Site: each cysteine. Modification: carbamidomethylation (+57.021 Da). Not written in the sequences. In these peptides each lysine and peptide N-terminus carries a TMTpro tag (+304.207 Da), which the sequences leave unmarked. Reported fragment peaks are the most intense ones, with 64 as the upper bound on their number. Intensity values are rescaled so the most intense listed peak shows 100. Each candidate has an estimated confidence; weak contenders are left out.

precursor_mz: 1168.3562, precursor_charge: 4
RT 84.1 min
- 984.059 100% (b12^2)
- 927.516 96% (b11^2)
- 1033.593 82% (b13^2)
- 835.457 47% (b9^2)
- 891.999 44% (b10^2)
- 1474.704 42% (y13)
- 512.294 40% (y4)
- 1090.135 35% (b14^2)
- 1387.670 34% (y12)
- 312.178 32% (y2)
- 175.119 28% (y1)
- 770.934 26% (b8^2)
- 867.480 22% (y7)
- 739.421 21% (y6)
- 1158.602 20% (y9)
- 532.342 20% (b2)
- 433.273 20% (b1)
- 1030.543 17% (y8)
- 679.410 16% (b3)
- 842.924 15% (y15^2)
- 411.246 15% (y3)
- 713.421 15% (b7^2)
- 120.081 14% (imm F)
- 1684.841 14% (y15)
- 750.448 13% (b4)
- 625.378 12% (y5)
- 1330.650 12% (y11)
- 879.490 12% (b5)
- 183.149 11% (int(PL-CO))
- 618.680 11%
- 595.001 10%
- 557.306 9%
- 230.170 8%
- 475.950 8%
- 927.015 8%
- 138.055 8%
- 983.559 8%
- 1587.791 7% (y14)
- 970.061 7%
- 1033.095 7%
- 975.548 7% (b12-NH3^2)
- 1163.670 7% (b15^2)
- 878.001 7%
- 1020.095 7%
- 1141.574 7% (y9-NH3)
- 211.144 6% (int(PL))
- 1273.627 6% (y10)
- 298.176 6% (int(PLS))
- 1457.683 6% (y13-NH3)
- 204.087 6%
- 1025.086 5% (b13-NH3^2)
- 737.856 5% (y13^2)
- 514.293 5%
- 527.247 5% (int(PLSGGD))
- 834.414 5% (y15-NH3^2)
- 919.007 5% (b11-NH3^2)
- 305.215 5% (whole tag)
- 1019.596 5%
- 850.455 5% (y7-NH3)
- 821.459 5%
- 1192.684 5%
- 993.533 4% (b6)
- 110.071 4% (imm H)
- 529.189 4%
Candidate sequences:
  QVFAENKDEIALVLFGTDGTDNPLSGGDQYQNITVHR | near certain
PTMs: only the fixed ones
Calculated monoisotopic mass: 4669.3909 Da
Matched intensity: 89%
Bond coverage: 30 of 36
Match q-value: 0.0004
Species: Homo sapiens
Neutral mass: 4669.396 Da
Stretches of unproven order: G16-N22

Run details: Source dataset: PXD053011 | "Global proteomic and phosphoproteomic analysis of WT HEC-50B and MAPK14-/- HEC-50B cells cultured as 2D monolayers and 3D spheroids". Species of origin: Homo sapiens. Conditions of this sample: strain: HEC-50B; material: cells; time: 12 days culture; extract: phosphopeptides (Fe-NTA enrichment); mixed conditions: wild type and MAPK14 knockout, 2D monolayer and 3D spheroid; fraction: 2. Digestion: trypsin. MS/MS on Orbitrap Exploris 480, fragmentation by HCD.